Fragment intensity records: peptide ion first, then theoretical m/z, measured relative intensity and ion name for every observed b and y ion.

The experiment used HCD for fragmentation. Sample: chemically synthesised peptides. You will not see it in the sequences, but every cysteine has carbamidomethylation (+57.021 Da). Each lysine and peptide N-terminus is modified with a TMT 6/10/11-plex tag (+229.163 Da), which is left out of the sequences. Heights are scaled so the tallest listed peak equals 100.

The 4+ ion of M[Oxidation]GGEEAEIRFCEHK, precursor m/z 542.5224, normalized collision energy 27
(257.17) 54 y2^2
(321.69) 5 y3^2
(376.28) 78 y1
(377.21) 5 b1
(406.89) 83 y7^3
(434.23) 10 b2
(449.91) 7 y8^3
(473.59) 100 y9^3
(475.24) 6 y5^2
(491.25) 30 b3
(513.33) 22 y2
(516.60) 53 y10^3
(553.29) 20 y6^2
(559.61) 4 y11^3
(578.62) 5 y12^3
(597.63) 8 y13^3
(597.94) 36 b13^3
(609.83) 50 y7^2
(620.29) 44 b4
(674.36) 72 y8^2
(709.87) 57 y9^2
(749.33) 44 b5
(774.40) 18 y10^2
(820.37) 9 b6
(827.87) 28 b12^2
(949.41) 12 b7

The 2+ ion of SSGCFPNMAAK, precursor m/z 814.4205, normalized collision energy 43
(317.20) 44 b1
(376.28) 59 y1
(404.23) 33 b2
(447.31) 50 y2
(461.26) 34 b3
(518.35) 29 y3
(621.29) 100 b4
(649.39) 19 y4
(763.43) 9 y5
(768.35) 46 b5
(860.49) 36 y6
(865.41) 4 b6
(979.45) 35 b7
(1110.49) 7 b8
(1181.53) 4 b9

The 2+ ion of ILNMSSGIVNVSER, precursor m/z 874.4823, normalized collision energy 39
(175.12) 61 y1
(304.16) 13 y2
(343.25) 100 b1
(456.34) 41 b2
(570.38) 50 b3
(701.42) 18 b4
(788.45) 16 b5
(873.48) 17 y8
(932.51) 54 b7
(1045.59) 41 b8
(1047.54) 25 y10
(1144.66) 13 b9
(1178.58) 19 y11
(1258.70) 12 b10
(1292.63) 44 y12
(1405.71) 54 y13

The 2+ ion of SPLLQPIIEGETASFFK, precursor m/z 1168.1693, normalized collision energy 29
(317.20) 22 b1
(376.28) 16 y1
(523.34) 8 y2
(527.34) 14 b3
(640.42) 36 b4
(670.41) 3 y3
(757.44) 10 y4
(768.48) 100 b5
(784.43) 3 y12^2
(828.48) 6 y5
(865.53) 3 b6
(929.53) 8 y6
(978.62) 10 b7
(1010.07) 27 y16^2
(1058.57) 4 y7
(1091.70) 12 b8
(1115.59) 17 y8
(1220.75) 10 b9
(1244.64) 16 y9
(1357.72) 11 y10
(1507.86) 3 b12
(1567.86) 54 y12
(1695.92) 9 y13

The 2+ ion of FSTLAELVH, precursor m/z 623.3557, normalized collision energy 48
(156.08) 100 y1
(255.15) 6 y2
(377.24) 17 b1
(464.27) 18 b2
(565.32) 50 b3
(678.40) 53 b4
(749.44) 49 b5
(878.48) 25 b6

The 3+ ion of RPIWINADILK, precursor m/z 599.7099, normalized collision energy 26
(376.28) 31 y1
(391.75) 4 b4^2
(448.29) 12 b5^2
(489.36) 42 y2
(505.31) 19 b6^2
(540.83) 15 b7^2
(598.34) 100 b8^2
(602.44) 31 y3
(654.88) 35 b9^2
(711.43) 15 b10^2
(717.47) 15 y4
(788.51) 8 y5
(902.55) 8 y6

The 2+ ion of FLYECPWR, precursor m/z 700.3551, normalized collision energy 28
(377.24) 73 b1
(458.25) 21 y3
(490.32) 50 b2
(618.28) 100 y4
(653.39) 31 b3
(747.32) 14 y5
(782.43) 90 b4
(910.39) 29 y6
(942.46) 56 b5
(1023.47) 37 y7
(1225.59) 15 b7

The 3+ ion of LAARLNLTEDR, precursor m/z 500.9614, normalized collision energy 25
(175.12) 40 y1
(290.15) 40 y2
(606.37) 80 b9^2
(663.88) 100 b10^2

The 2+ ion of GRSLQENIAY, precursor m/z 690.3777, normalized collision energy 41
(182.08) 18 y1
(253.12) 6 y2
(287.19) 2 b1
(386.24) 12 b5^2
(443.29) 4 b2
(450.76) 55 b6^2
(507.78) 100 b7^2
(530.32) 2 b3
(564.32) 9 b8^2
(599.84) 3 b9^2
(643.41) 6 b4
(771.47) 5 b5
(900.51) 12 b6
(1014.55) 29 b7